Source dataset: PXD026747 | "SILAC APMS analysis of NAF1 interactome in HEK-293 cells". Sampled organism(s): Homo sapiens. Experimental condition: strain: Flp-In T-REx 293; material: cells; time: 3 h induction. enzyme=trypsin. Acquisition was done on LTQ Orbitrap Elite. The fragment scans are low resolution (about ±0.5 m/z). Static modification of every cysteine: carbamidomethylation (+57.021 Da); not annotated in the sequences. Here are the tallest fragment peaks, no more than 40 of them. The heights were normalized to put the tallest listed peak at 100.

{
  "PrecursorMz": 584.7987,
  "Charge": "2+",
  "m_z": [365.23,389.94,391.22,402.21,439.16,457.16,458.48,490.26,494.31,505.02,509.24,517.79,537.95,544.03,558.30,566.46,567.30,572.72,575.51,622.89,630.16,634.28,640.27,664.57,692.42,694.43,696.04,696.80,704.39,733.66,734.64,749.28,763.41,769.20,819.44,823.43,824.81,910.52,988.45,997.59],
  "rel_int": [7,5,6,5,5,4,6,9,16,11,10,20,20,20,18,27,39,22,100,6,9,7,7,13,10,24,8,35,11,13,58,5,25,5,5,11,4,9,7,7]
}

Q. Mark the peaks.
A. y3 365.23, b5-18 457.16, y9-18^2+ 490.26, y4 494.31, precursor-18^2+ 575.51, y6 694.43, y7 823.43, y8 910.52, b10 988.45, y9 997.59

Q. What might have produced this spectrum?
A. GNSSESIEAIR[+6.0201]
Estimated confidence: confident

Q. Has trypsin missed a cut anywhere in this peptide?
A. Zero.

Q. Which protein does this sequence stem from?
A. Dynamin-like GTPase OPA1, mitochondrial (OPA1, O60313), residues 506 to 516.

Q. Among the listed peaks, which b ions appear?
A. b10.